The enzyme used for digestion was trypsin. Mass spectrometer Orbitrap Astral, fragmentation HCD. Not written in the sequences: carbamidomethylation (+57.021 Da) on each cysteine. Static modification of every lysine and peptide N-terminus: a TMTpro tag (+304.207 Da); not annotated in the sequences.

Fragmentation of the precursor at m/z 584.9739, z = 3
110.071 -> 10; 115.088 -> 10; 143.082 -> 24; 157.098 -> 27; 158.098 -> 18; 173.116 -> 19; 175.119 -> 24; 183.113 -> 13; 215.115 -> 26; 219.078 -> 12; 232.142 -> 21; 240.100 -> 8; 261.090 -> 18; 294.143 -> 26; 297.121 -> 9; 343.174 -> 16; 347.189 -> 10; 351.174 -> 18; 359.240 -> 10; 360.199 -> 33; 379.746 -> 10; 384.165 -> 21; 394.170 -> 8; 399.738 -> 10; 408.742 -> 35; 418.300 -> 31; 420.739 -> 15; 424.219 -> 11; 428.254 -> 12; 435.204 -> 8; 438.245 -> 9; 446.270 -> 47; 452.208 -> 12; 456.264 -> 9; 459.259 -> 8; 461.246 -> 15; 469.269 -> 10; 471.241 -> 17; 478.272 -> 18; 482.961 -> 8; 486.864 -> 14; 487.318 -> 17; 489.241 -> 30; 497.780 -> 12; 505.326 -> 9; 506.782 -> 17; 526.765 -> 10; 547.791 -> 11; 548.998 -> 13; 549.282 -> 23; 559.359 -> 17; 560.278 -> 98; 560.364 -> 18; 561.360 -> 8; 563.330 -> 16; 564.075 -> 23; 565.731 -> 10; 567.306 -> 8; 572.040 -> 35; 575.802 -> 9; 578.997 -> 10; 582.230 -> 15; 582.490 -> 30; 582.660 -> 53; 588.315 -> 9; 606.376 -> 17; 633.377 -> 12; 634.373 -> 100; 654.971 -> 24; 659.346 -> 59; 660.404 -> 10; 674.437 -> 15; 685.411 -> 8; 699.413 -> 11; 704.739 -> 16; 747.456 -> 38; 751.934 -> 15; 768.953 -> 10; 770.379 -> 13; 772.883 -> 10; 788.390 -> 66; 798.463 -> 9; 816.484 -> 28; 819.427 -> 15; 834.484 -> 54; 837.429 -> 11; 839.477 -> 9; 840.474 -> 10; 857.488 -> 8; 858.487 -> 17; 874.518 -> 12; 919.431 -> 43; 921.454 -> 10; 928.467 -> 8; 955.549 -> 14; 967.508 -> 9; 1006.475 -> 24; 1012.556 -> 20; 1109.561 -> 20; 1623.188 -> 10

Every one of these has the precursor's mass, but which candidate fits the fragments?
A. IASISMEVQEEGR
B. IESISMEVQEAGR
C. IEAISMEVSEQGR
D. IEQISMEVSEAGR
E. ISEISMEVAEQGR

Option: E; peptide: ISEISMEVAEQGR. Tally of matched b and y ions: 3 for A, 11 for B, 5 for C, 3 for D and 13 for E.

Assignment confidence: 0.99
Peak annotations:
634.37,b3
560.28,y5
788.39,y7
659.35,y6
834.48,b5
919.43,y8
747.46,b4
360.20,y3
418.30,b1
489.24,y4
816.48,b5-H2O
215.12,y2-NH3
175.12,y1
232.14,y2
606.38,a3
487.32,b2-H2O
343.17,y3-NH3
770.38,y7-H2O
505.33,b2